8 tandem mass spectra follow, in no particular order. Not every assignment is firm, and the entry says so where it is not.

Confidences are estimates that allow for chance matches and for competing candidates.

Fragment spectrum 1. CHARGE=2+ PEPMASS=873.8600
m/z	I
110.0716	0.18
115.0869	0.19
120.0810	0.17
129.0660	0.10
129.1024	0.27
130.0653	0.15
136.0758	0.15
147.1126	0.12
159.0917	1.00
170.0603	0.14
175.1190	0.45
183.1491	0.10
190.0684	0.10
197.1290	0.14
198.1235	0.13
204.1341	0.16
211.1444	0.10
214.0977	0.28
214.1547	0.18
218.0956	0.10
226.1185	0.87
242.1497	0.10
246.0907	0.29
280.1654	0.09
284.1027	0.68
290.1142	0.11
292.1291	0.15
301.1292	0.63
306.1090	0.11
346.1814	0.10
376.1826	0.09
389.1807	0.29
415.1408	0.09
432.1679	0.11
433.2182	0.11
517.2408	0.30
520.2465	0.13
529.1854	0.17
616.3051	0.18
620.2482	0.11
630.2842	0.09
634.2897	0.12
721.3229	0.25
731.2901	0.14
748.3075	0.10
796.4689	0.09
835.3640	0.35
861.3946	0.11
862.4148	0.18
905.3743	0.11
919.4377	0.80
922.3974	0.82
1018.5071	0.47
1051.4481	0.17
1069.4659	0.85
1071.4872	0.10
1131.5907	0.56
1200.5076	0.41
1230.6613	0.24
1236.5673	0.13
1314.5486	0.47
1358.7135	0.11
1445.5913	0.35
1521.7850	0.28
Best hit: WNMNMFSNSNSSGNR via the M+1 peak (confidence 0.99)
Fragment ions: {"175.1190": "y1", "346.1814": "y3", "433.2182": "y4", "520.2465": "y5", "634.2897": "y6", "721.3229": "y7", "835.3640": "y8", "922.3974": "y9", "1069.4659": "y10", "1200.5076": "y11", "1314.5486": "y12", "1445.5913": "y13", "301.1292": "b2", "432.1679": "b3", "905.3743": "y9-NH3", "1051.4481": "y10-H2O", "284.1027": "b2-NH3", "415.1408": "b3-NH3", "529.1854": "b4-NH3", "218.0956": "int. NM-CO", "246.0907": "int. NM", "120.0810": "imm. F", "159.0917": "imm. W"}

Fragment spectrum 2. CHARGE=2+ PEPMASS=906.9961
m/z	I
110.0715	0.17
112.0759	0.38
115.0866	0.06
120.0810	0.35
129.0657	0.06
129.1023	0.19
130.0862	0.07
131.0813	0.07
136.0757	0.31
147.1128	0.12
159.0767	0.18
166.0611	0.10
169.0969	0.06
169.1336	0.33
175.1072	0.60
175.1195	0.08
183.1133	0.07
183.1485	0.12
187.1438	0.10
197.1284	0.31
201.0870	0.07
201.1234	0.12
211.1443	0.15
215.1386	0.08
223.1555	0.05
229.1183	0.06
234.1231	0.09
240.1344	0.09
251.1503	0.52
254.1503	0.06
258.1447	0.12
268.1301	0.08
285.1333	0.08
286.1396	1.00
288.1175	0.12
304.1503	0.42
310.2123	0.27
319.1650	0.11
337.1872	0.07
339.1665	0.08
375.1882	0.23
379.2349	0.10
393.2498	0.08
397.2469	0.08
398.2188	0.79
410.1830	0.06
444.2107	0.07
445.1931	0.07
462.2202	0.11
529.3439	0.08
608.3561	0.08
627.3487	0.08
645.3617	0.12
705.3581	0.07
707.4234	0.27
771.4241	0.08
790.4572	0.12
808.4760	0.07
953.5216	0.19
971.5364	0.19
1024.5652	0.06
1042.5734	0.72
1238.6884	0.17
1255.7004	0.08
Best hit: unknown

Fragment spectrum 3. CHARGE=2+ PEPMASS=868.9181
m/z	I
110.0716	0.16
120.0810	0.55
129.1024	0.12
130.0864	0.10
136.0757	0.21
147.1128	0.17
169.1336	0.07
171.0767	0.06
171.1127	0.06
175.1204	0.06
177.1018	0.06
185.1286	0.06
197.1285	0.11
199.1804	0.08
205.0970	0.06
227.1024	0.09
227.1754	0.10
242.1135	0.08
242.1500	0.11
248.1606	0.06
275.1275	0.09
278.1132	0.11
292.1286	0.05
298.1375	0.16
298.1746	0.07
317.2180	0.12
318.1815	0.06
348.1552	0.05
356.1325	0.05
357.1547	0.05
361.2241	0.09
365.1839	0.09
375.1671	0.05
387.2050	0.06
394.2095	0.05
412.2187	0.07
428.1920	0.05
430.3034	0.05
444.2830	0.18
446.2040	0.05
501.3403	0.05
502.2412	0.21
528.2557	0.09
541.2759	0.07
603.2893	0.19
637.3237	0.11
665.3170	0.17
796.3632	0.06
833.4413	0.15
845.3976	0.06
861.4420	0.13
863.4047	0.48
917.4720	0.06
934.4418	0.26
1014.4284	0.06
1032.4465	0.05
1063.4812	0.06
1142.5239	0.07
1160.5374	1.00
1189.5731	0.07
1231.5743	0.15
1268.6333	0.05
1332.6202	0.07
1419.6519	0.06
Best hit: LGFSTAPEAPYTHW(diox)K (confidence 0.90)
Fragment ions: {"147.1128": "y1", "365.1839": "y2", "502.2412": "y3", "603.2893": "y4", "863.4047": "y6", "934.4418": "y7", "1063.4812": "y8", "1160.5374": "y9", "1231.5743": "y10", "1332.6202": "y11", "1419.6519": "y12", "171.1127": "b2", "318.1815": "b3", "129.1024": "y1-H2O", "130.0864": "y1-NH3", "348.1552": "y2-NH3", "845.3976": "y6-H2O", "1142.5239": "y9-H2O", "387.2050": "b4-H2O", "177.1018": "int. GF-CO", "205.0970": "int. GF", "227.1024": "int. PE", "292.1286": "int. GFS", "298.1375": "int. APE", "356.1325": "int. HW(diox)", "110.0716": "imm. H", "120.0810": "imm. F", "136.0757": "imm. Y"}

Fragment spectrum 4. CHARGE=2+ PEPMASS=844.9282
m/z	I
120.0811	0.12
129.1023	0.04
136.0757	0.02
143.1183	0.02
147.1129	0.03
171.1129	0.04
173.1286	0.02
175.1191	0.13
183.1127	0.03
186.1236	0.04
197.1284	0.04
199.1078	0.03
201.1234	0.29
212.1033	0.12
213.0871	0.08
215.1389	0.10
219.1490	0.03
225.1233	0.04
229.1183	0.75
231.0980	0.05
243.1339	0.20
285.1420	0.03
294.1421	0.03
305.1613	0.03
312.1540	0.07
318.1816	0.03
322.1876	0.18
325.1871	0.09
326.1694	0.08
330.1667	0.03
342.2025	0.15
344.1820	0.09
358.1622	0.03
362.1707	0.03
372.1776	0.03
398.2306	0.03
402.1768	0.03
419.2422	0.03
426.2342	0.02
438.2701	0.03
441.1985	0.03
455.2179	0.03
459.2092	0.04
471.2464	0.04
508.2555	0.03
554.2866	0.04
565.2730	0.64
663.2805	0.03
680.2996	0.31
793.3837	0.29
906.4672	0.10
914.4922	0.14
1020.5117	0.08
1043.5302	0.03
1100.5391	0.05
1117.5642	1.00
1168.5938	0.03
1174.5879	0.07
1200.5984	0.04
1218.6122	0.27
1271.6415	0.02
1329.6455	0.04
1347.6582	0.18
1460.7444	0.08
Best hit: VEIETPNILN(deam)GGEFR (confidence 0.99)
Fragment ions: {"175.1191": "y1", "322.1876": "y2", "508.2555": "y4", "565.2730": "y5", "680.2996": "y6", "793.3837": "y7", "906.4672": "y8", "1020.5117": "y9", "1117.5642": "y10", "1218.6122": "y11", "1347.6582": "y12", "1460.7444": "y13", "229.1183": "b2", "342.2025": "b3", "471.2464": "b4", "305.1613": "y2-NH3", "663.2805": "y6-NH3", "1100.5391": "y10-NH3", "1200.5984": "y11-H2O", "1329.6455": "y12-H2O", "554.2866": "b5-H2O", "201.1234": "a2", "171.1129": "int. TP-CO", "199.1078": "int. TP", "212.1033": "int. PN", "213.0871": "int. ET-H2O", "215.1389": "int. EI-CO", "225.1233": "int. EI-H2O", "231.0980": "int. ET", "243.1339": "int. EI", "325.1871": "int. PNI", "326.1694": "int. IET-H2O", "344.1820": "int. IET", "372.1776": "int. EIE", "426.2342": "int. TPNI", "438.2701": "int. PNIL", "120.0811": "imm. F"}

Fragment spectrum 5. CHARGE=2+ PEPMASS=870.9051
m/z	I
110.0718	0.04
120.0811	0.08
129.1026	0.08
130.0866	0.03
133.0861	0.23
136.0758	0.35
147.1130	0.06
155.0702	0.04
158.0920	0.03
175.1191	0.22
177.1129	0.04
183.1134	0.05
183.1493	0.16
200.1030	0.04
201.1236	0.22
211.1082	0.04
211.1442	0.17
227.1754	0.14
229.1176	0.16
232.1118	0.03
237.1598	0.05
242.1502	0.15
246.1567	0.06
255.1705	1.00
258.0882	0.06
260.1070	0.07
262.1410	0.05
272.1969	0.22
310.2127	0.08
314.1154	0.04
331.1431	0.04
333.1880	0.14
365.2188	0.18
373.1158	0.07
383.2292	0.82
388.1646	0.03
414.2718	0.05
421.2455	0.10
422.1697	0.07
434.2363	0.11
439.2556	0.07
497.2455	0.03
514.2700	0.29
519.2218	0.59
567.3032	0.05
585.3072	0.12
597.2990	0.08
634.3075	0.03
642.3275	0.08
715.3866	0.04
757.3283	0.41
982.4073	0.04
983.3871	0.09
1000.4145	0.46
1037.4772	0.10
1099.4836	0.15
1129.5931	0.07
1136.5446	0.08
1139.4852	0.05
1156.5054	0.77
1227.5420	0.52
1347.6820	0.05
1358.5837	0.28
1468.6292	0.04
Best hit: (fo)-LLQMAGVQDC(cam)YTSAR (confidence 0.55); alternatively none of these (confidence 0.45)
Fragment ions: {"175.1191": "y1", "246.1567": "y2", "333.1880": "y3", "434.2363": "y4", "597.2990": "y5", "757.3283": "y6", "1000.4145": "y8", "1099.4836": "y9", "1156.5054": "y10", "1227.5420": "y11", "1358.5837": "y12", "255.1705": "b2", "383.2292": "b3", "514.2700": "b4", "585.3072": "b5", "642.3275": "b6", "158.0920": "y1-NH3", "982.4073": "y8-H2O", "983.3871": "y8-NH3", "1139.4852": "y10-NH3", "1468.6292": "y13-H2O", "237.1598": "b2-H2O", "365.2188": "b3-H2O", "497.2455": "b4-NH3", "227.1754": "a2", "232.1118": "int. QM-CO", "242.1502": "int. LQ", "260.1070": "int. QM", "331.1431": "int. QMA", "388.1646": "int. QMAG", "136.0758": "imm. Y"}

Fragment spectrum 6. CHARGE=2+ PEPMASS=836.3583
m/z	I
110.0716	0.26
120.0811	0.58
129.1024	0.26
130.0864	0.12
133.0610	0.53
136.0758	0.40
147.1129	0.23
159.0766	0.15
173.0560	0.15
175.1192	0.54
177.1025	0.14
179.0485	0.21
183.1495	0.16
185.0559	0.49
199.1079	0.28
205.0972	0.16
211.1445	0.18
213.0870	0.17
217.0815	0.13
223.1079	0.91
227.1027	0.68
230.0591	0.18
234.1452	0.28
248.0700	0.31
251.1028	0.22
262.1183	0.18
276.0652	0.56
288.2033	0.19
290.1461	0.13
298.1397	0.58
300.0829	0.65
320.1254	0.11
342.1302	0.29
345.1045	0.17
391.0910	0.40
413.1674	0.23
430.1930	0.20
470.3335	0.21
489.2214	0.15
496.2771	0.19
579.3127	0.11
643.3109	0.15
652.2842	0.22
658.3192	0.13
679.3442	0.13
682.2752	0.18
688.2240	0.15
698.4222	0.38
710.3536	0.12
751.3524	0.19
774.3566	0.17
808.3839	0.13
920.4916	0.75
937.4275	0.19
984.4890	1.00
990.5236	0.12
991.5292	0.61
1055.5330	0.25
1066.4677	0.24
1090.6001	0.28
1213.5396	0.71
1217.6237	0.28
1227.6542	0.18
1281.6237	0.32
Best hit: N(deam)C(cam)DPEAPLMM(ox)YVSK (confidence 0.95)
Fragment ions: {"147.1129": "y1", "234.1452": "y2", "496.2771": "y4", "643.3109": "y5", "774.3566": "y6", "984.4890": "y8", "1055.5330": "y9", "1281.6237": "y11", "276.0652": "b2", "391.0910": "b3", "688.2240": "b6", "129.1024": "y1-H2O", "130.0864": "y1-NH3", "579.3127": "y5-CH4SO", "710.3536": "y6-CH4SO", "920.4916": "y8-CH4SO", "991.5292": "y9-CH4SO", "1217.6237": "y11-CH4SO", "248.0700": "a2", "298.1397": "int. PEA", "342.1302": "int. DPE", "413.1674": "int. DPEA", "489.2214": "int. PLMM(ox)", "652.2842": "int. PLMM(ox)Y", "751.3524": "int. PLMM(ox)YV", "136.0758": "imm. Y"}

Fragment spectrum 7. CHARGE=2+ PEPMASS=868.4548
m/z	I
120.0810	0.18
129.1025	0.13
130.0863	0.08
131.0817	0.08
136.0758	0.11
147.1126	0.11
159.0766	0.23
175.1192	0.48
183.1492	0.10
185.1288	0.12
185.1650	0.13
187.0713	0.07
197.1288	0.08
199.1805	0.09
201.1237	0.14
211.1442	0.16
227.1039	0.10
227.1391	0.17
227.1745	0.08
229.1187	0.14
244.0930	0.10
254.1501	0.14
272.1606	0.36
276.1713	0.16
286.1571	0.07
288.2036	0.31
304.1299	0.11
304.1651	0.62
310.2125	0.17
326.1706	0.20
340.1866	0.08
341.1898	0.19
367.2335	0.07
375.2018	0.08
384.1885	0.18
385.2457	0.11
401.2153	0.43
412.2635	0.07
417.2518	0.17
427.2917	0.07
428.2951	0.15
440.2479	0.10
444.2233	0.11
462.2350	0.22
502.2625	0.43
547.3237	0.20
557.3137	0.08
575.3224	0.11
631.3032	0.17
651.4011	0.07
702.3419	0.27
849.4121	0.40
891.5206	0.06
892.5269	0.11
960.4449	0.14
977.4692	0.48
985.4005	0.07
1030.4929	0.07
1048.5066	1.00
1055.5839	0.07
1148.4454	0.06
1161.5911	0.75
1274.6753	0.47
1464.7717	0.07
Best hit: SALW(kyn)LLAQFAETPER (confidence 0.90)
Fragment ions: {"175.1192": "y1", "304.1651": "y2", "401.2153": "y3", "502.2625": "y4", "631.3032": "y5", "702.3419": "y6", "849.4121": "y7", "977.4692": "y8", "1048.5066": "y9", "1161.5911": "y10", "1274.6753": "y11", "159.0766": "b2", "272.1606": "b3", "462.2350": "b4", "575.3224": "b5", "384.1885": "y3-NH3", "960.4449": "y8-NH3", "1030.4929": "y9-H2O", "254.1501": "b3-H2O", "444.2233": "b4-H2O", "557.3137": "b5-H2O", "131.0817": "a2", "547.3237": "a5", "185.1288": "int. AL", "199.1805": "int. LL-CO", "227.1039": "int. PE", "227.1745": "int. LL", "375.2018": "int. ALW(kyn)", "417.2518": "int. LW(kyn)L", "120.0810": "imm. F"}

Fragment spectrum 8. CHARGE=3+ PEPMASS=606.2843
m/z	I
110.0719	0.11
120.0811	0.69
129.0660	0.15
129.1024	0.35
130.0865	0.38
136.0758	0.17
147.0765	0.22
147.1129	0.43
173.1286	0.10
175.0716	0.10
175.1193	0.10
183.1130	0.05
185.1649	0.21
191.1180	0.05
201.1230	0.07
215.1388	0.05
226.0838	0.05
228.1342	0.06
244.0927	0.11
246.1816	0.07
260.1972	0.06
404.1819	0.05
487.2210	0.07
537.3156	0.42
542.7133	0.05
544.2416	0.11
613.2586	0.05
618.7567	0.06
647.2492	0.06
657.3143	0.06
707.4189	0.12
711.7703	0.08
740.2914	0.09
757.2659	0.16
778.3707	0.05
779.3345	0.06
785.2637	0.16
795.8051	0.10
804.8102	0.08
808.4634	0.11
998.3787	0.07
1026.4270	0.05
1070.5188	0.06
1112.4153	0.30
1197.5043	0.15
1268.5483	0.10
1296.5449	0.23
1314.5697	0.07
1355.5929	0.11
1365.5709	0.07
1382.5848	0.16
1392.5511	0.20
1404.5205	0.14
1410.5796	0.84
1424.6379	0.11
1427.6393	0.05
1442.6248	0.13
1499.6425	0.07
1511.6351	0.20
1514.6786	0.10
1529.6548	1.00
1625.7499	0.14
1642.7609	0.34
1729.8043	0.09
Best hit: SSSLENEVNNIANFIK, carrying a calcium ion in place of two protons (+37.947 Da) at an undetermined site (confidence 0.90)
Fragment ions: {"147.1129": "y1", "260.1972": "y2", "657.3143": "y11^2", "778.3707": "y13^2", "1642.7609": "y14", "1729.8043": "y15", "175.0716": "b2", "785.2637": "b7", "998.3787": "b9", "1112.4153": "b10", "1296.5449": "b12", "1410.5796": "b13", "129.1024": "y1-H2O", "130.0865": "y1-NH3", "1424.6379": "y12-H2O", "1625.7499": "y14-NH3", "244.0927": "b3-H2O", "1392.5511": "b13-H2O", "147.0765": "a2", "757.2659": "a7", "1268.5483": "a12", "1382.5848": "a13", "173.1286": "int. SL-CO", "183.1130": "int. SL-H2O", "201.1230": "int. SL", "228.1342": "int. NI", "120.0811": "imm. F"}

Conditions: Species listed for the study: Spodoptera frugiperda and Trichoplusia ni. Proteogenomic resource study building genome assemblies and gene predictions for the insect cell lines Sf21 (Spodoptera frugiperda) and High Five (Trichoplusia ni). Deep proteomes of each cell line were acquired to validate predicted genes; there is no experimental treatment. The proteins were cleaved with trypsin. Peaks come from MaxQuant's processed lists, in which most multiply charged fragments are given as 1+.